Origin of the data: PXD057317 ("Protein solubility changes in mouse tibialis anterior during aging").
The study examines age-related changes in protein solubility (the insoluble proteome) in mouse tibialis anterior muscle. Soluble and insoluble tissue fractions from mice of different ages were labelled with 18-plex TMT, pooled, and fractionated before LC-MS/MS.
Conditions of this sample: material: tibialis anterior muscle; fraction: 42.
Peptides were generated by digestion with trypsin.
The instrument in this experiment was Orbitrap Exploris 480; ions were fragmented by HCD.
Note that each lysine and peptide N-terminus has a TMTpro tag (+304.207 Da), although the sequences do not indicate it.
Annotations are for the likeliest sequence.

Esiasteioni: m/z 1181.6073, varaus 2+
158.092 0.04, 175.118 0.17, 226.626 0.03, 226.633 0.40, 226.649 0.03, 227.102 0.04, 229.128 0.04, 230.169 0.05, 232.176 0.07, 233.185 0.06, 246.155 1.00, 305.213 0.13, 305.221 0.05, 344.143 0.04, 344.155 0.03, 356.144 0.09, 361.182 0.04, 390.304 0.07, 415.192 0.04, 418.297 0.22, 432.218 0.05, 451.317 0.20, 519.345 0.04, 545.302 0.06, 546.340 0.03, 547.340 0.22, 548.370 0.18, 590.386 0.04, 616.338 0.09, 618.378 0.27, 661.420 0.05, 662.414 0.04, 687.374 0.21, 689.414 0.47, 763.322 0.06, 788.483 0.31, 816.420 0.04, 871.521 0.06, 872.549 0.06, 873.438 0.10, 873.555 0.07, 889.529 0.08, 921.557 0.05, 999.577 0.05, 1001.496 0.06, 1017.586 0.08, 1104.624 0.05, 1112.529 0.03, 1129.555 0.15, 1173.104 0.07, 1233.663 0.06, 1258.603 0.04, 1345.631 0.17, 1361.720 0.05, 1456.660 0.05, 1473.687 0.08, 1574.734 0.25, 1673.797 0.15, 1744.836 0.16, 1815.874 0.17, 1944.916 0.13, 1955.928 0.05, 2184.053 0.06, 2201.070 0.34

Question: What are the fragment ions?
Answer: y1 +R at 175.118 | y2 +A at 246.155 | y3 +D at 361.182 | y4 +A at 432.218 | y5 +L at 545.302 | y6 +A at 616.338 | y7 +A at 687.374 | y8 +E at 816.420 | y9 +G at 873.438 | y10 +Q at 1001.496 | y11 +Q at 1129.555 | y12 +E at 1258.603 | y13 +S at 1345.631 | y14 +Q at 1473.687 | y15 +T at 1574.734 | y16 +V at 1673.797 | y17 +A at 1744.836 | y18 +A at 1815.874 | y19 +E at 1944.916 | b1 +L at 418.297 | b2 +E at 547.340 | b3 +A at 618.378 | b4 +A at 689.414 | b5 +V at 788.483 | b6 +T at 889.529 | b7 +Q at 1017.586 | b8 +S at 1104.624 | b9 +E at 1233.663 | b10 +Q at 1361.720 | y1-NH3 at 158.092 | y2-NH3 at 229.128 | y3-NH3 at 344.155 | y4-NH3 at 415.192 | y11-NH3 at 1112.529 | y14-NH3 at 1456.660 | b6-H2O at 871.521 | b7-H2O at 999.577 | a1 at 390.304 | a2 at 519.345 | a3 at 590.386 | a4 at 661.420 | prec-NH3²⁺ at 1173.104 | cleaved tag at 305.213 | a4 M+1 at 662.414

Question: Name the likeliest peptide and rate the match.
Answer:
1. LEAAVTQSEQQGEAALADAR, 99%